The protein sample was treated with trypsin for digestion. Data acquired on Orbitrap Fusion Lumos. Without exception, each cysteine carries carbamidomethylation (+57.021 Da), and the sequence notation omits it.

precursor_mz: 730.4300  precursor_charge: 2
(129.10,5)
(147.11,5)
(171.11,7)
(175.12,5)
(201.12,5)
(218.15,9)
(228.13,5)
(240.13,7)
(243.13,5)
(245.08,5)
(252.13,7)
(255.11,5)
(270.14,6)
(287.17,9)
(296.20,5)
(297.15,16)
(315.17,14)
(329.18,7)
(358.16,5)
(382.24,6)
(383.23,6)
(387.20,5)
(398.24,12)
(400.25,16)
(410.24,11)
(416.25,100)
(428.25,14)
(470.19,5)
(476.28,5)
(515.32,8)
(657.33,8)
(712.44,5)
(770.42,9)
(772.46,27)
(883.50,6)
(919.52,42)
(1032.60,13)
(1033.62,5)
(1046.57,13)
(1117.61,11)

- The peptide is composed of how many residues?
  Peptide length = 15 residues.

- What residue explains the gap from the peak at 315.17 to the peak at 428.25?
  Gap 113.08: leucine or isoleucine (L/I), residue mass 113.08.

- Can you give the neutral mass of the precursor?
  Mass (neutral) 1458.845 Da, computed as (m/z − 1.00728) × 2.

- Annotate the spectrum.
  y1 at 147.11 | y2 at 218.15 | y4 at 416.25 | y5 at 515.32 | y8 at 772.46 | y9 at 919.52 | y10 at 1032.60 | b2 at 171.11 | b3 at 228.13 | b4 at 315.17 | b5 at 428.25 | y1-H2O at 129.10 | y2-NH3 at 201.12 | y4-H2O at 398.24 | b4-H2O at 297.15 | b5-H2O at 410.24 | a4 at 287.17 | a5 at 400.25 | internal PTA-H2O at 252.13 | internal PTA at 270.14

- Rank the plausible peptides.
  LGGSLLFGSLVPTAK
Estimated probability: 99%

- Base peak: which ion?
  At m/z 416.25 the ion is y4, which denotes the last 4 residues (PTAK), charge 1+.

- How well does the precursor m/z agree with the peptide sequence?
  The error is +0.6 ppm, given a calculated m/z of 730.4296.

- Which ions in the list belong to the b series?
  b2, b3, b4 and b5.

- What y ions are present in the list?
  y1, y2, y4, y5, y8, y9 and y10.